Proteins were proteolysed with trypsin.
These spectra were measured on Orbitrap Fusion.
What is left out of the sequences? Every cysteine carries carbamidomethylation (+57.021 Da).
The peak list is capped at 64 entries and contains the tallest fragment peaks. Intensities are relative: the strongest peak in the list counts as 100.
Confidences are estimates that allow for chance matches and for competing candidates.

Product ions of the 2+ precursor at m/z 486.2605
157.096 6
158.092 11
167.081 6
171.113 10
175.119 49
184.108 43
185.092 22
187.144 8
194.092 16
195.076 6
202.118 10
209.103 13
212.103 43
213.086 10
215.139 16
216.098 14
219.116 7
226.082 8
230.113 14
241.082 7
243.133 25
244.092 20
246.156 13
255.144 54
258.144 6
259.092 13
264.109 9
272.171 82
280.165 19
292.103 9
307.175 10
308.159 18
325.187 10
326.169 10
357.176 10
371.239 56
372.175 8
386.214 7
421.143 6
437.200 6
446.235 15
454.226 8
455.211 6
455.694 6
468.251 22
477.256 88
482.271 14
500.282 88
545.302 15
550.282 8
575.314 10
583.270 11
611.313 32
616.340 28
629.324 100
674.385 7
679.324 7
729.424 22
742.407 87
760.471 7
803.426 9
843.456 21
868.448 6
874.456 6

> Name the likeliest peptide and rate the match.
QTLEEVPR
Assignment confidence: 99%
Not ruled out: none

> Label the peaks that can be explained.
175.12 -> y1 | 272.17 -> y2 | 371.24 -> y3 | 500.28 -> y4 | 629.32 -> y5 | 742.41 -> y6 | 843.46 -> y7 | 230.11 -> b2 | 158.09 -> y1-NH3 | 255.14 -> y2-NH3 | 482.27 -> y4-H2O | 611.31 -> y5-H2O | 212.10 -> b2-H2O | 213.09 -> b2-NH3 | 325.19 -> b3-H2O | 326.17 -> b3-NH3 | 454.23 -> b4-H2O | 455.21 -> b4-NH3 | 583.27 -> b5-H2O | 202.12 -> a2 | 477.26 -> precursor-H2O 2+ | 187.14 -> TL-CO internal | 215.14 -> TL internal | 241.08 -> EE-H2O internal | 243.13 -> LE internal | 259.09 -> EE internal | 372.18 -> LEE internal

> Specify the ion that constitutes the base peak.
For m/z 629.324, the assignment is y5: the last 5 residues (EEVPR), charge 1+.

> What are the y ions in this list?
y1, y2, y3, y4, y5, y6 and y7.

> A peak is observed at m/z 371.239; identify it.
The ion y3 gives the peak at m/z 371.239; it corresponds to the last 3 residues (VPR), charge 1+.

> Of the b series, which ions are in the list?
b2.